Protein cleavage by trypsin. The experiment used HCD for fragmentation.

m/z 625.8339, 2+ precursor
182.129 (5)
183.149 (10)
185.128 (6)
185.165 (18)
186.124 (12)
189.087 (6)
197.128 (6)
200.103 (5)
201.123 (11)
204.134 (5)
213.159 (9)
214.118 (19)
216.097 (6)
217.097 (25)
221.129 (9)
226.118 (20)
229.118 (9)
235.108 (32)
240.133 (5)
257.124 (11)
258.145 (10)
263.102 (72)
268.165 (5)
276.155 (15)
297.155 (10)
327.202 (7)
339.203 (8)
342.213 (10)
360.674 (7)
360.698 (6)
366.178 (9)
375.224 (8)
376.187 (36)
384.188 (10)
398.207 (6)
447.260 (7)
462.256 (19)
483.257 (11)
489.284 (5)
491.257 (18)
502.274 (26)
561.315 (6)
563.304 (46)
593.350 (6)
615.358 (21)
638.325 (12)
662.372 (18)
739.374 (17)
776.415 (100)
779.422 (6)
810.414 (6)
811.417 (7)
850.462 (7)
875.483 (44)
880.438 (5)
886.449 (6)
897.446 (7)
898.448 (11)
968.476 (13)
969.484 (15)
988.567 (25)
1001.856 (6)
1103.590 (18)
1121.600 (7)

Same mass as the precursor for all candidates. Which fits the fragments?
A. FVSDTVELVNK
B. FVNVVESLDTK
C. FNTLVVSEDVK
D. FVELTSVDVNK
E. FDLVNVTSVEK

E, namely FDLVNVTSVEK. A count of matched b and y ions gives 1 for A, 2 for B, 1 for C, 4 for D and 11 for E.

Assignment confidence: 0.99
What each peak is: 185.17: internal-LV-CO | 186.12: internal-VN-CO | 189.09: internal-TS | 201.12: internal-VT | 213.16: internal-LV | 214.12: internal-VN | 229.12: internal-DL | 235.11: a2 | 258.15: y2-H2O | 263.10: b2 | 276.16: y2 | 327.20: internal-LVN | 375.22: y3 | 376.19: b3 | 462.26: y4 | 563.30: y5 | 662.37: y6 | 776.42: y7 | 875.48: y8 | 988.57: y9 | 1103.59: y10